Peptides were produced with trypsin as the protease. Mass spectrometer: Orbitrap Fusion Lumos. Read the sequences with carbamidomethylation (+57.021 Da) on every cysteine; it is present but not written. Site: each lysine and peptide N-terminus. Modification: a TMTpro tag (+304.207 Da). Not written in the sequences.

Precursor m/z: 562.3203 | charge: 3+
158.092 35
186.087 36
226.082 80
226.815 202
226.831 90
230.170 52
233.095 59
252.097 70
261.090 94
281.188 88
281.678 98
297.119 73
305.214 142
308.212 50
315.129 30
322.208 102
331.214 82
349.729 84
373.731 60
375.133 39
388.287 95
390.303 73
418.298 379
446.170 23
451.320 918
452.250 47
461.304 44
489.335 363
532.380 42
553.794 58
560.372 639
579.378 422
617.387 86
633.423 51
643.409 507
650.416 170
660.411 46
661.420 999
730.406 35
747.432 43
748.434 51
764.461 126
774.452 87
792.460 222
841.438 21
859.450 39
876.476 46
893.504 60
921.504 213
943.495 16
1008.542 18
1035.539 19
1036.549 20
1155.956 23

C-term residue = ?
Lysine [K].

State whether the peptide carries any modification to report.
No, there is none to report.

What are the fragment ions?
y1 +K 451.320
y2 +Q 579.378
y3 +A 650.416
y4 +N 764.461
y5 +E 893.504
b1 +I 418.298
b2 +A 489.335
b3 +A 560.372
b4 +T 661.420
b5 +M 792.460
b6 +E 921.504
b7 +N 1035.539
y2-NH3++ 281.678
y4-NH3 747.432
y5-NH3 876.476
b4-H2O 643.409
b5-H2O 774.452
a1 390.303
a3 532.380
a4 633.423
internal-NA-CO 158.092
internal-NA 186.087
internal-TM 233.095
internal-ME 261.090
internal-ENA-H2O 297.119
internal-ENA 315.129
internal-MEN 375.133
internal-MENA 446.170
cleaved tag 305.214
b7 13C 1036.549

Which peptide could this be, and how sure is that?
IAATMENAQK, confident, 99%